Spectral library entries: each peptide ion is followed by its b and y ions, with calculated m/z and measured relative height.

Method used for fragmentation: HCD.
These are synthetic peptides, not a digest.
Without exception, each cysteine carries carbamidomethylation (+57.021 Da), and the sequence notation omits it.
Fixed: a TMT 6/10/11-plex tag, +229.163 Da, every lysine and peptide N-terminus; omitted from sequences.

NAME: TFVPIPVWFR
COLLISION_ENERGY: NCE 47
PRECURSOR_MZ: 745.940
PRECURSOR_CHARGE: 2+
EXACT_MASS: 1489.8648
MZ        abundance assignment
175.119   510       y1
322.187   110       y2
331.218   730       b1
478.286   870       b2
508.267   110       y3
577.355   1000      b3
607.335   30        y4
674.407   100       b4
704.388   240       y5
787.492   240       b5
817.472   30        y6
914.525   190       y7
983.613   10        b7
1013.593  30        y8
1160.661  30        y9

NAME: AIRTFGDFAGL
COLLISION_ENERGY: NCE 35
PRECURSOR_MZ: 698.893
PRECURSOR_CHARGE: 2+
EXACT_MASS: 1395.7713
MZ        abundance assignment
132.102   90        y1
189.123   140       y2
260.160   30        y3
301.207   60        b1
409.758   10        b5^2
414.291   30        b2
438.269   20        b6^2
495.782   1000      b7^2
569.316   140       b8^2
604.835   130       b9^2
633.346   110       b10^2
983.495   10        y9
990.557   60        b7
1137.625  20        b8
1208.662  10        b9

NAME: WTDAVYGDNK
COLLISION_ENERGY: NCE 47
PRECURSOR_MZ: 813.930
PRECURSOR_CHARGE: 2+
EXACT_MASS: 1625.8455
MZ        abundance assignment
376.276   160       y1
416.250   300       b1
490.319   330       y2
517.297   90        b2
605.346   20        y3
632.324   1000      b3
662.367   70        y4
703.361   270       b4
802.430   60        b5
825.430   40        y5
995.536   20        y7

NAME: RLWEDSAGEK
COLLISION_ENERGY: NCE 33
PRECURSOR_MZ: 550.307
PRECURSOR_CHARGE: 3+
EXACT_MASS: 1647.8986
MZ        abundance assignment
193.639   30        b1^2
250.181   20        b2^2
317.192   10        y4^2
343.221   20        b3^2
376.276   170       y1
386.271   10        b1
407.742   100       b4^2
465.256   1000      b5^2
499.355   10        b2
505.318   80        y2
508.772   140       b6^2
544.290   330       b7^2
562.340   390       y3
572.801   50        b8^2
633.377   110       y4
637.322   70        b9^2
720.409   370       y5
814.477   10        b4
835.436   50        y6
929.504   30        b5
964.478   10        y7
1016.536  10        b6

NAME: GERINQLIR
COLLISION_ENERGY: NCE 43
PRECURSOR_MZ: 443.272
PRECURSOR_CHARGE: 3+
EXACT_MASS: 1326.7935
MZ        abundance assignment
175.119   1000      y1
286.671   200       b3^2
287.192   130       b1
288.203   260       y2
343.213   30        b4^2
400.235   230       b5^2
401.287   190       y3
416.234   310       b2
456.791   70        y7^2
464.264   380       b6^2
520.806   40        b7^2
521.312   60        y8^2
529.346   160       y4
572.335   20        b3
577.348   70        b8^2
643.389   320       y5
685.419   20        b4
756.473   180       y6
799.462   30        b5
927.521   30        b6

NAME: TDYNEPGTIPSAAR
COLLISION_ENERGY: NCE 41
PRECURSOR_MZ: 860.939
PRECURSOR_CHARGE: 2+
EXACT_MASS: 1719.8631
MZ        abundance assignment
175.119   610       y1
246.156   80        y2
317.193   80        y3
331.218   210       b1
404.225   40        y4
446.245   1000      b2
501.278   450       y5
609.308   240       b3
614.362   120       y6
715.410   40        y7
723.351   480       b4
772.431   60        y8
852.394   580       b5
869.484   840       y9
949.446   30        b6
998.527   60        y10
1006.468  100       b7
1107.516  130       b8
1112.569  90        y11
1220.600  30        b9
1275.633  250       y12
1390.660  60        y13
1546.759  30        b13

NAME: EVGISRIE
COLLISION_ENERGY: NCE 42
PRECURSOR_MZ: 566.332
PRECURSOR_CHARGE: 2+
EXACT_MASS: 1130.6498
MZ        abundance assignment
148.060   190       y1
261.145   240       y2
359.213   640       b1
417.246   70        y3
436.264   1000      b6^2
458.281   250       b2
492.806   70        b7^2
504.278   130       y4
515.303   800       b3
628.387   700       b4
674.383   260       y6
715.419   310       b5
773.452   590       y7

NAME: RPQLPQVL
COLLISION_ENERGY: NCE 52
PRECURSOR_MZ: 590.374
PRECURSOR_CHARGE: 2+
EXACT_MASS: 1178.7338
MZ        abundance assignment
132.102   227       y1
362.737   212       b4^2
386.271   833       b1
411.263   530       b5^2
456.282   76        y4
475.293   106       b6^2
483.324   1000      b2
569.366   91        y5
611.383   424       b3
724.467   106       b4
794.477   15        y7
821.519   45        b5
949.578   30        b6

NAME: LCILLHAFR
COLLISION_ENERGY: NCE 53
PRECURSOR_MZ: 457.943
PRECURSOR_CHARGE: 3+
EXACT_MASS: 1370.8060
MZ        abundance assignment
175.119   430       y1
265.645   40        y4^2
322.187   200       y2
343.254   960       b1
393.224   250       y3
503.285   1000      b2
530.283   110       y4
616.369   100       b3
643.367   30        y5
729.453   20        b4

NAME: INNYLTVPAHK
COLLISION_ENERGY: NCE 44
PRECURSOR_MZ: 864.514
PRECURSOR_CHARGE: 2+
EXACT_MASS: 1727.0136
MZ        abundance assignment
343.254   430       b1
376.276   760       y1
457.297   340       b2
513.335   570       y2
571.340   580       b3
584.372   140       y3
681.424   1000      y4
734.403   550       b4
780.493   90        y5
847.488   430       b5
881.541   60        y6
948.535   380       b6
994.625   30        y7
1047.604  70        b7

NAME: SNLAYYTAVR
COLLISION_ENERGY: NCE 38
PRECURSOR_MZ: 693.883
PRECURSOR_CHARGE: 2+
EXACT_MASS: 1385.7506
MZ        abundance assignment
175.119   970       y1
274.187   50        y2
317.202   200       b1
345.224   90        y3
431.245   300       b2
446.272   60        y4
544.329   360       b3
609.336   100       y5
615.366   1000      b4
772.399   170       y6
778.430   850       b5
843.436   300       y7
941.493   330       b6
956.520   130       y8
1042.541  240       b7
1070.563  260       y9
1113.578  210       b8
1212.646  250       b9

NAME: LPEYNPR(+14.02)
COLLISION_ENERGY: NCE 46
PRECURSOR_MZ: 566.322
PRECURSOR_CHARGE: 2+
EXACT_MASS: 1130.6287
MZ        abundance assignment
189.135   370       y1
282.150   20        y4^2
286.187   370       y2
343.254   1000      b1
400.230   50        y3
440.307   60        b2
563.294   190       y4
569.350   380       b3
692.336   50        y5
732.413   70        b4
789.389   180       y6
846.456   30        b5